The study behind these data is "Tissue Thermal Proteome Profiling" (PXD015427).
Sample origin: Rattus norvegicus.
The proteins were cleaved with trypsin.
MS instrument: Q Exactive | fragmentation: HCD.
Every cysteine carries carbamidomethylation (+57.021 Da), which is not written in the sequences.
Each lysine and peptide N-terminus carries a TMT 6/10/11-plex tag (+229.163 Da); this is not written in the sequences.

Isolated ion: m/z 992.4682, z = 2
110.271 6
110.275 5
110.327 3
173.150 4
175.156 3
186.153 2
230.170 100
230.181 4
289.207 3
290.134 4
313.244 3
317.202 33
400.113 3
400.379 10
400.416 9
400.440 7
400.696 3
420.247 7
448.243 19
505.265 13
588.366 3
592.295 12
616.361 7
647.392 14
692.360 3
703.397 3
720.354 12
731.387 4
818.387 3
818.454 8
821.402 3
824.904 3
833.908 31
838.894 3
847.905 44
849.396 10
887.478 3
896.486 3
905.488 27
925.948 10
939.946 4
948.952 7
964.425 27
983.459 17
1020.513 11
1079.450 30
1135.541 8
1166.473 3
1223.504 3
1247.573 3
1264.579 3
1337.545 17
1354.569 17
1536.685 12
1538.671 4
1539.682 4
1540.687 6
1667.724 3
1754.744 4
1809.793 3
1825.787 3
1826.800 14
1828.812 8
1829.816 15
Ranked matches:
1. SMGSQEDDSGNKPSS [99%]
Theoretical neutral mass: 1982.9257 Da | Precursor mass error: -1.9 ppm | Explained intensity: 69% | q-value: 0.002 | Protein's organism: Rattus norvegicus | Termini: one end was not made by the enzyme | Order not fixed by the main ion series: P13-S14
Assigned peaks: 230.170: intact tag, 289.207: a1, 290.134: y3, 317.202: b1, 420.247: a2, 448.243: b2, 505.265: b3, 592.295: b4, 616.361: int. SGNK, 647.392: y4, 692.360: a5, 720.354: b5, 818.454: y6, 821.402: a6, 838.894: b12-H2O 2+, 847.905: b12 2+, 849.396: b6, 887.478: y7-H2O, 905.488: y7, 939.946: b14 2+, 964.425: b7, 983.459: prec-H2O 2+, 1020.513: y8, 1079.450: b8, 1135.541: y9, 1166.473: b9, 1223.504: b10, 1264.579: y10, 1337.545: b11, 1536.685: y13, 1667.724: y14